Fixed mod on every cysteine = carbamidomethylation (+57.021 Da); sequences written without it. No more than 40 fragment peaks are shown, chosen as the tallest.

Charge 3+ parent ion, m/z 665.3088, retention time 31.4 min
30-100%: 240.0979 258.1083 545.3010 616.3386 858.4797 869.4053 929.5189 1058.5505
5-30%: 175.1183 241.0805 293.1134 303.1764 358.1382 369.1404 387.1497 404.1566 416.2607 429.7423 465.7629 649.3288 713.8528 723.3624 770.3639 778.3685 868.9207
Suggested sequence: EQYEEEQEAK[GG]AELQR (0.98)
PTMs: a diglycine remnant of ubiquitin on K10
Molecular formula: C82H128N24O34
Calculated mass: 1992.9025 Da
Error: +1.0 ppm
Intensity explained: 84%
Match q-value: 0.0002
Residues the ladder does not order: E1-Q2, Y3-Q7
Ions assigned:
* 175.1183 = y1+
* 303.1764 = y2+
* 416.2607 = y3+
* 545.3010 = y4+
* 616.3386 = y5+
* 858.4797 = y6+
* 429.7423 = y6++
* 929.5189 = y7+
* 1058.5505 = y8+
* 258.1083 = b2+
* 649.3288 = y10-H2O++
* 713.8528 = y11-H2O++
* 778.3685 = y12-H2O++
* 240.0979 = b2-H2O+
* 241.0805 = b2-NH3+
* 293.1134 = YE internal
* 369.1404 = EEQ-H2O internal
* 387.1497 = EEQ internal

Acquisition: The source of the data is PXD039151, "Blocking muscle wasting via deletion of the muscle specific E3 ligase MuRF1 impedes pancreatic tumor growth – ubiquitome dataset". Derived from Mus musculus. The peptides result from digestion with trypsin. Measured on Orbitrap Fusion Lumos (HCD).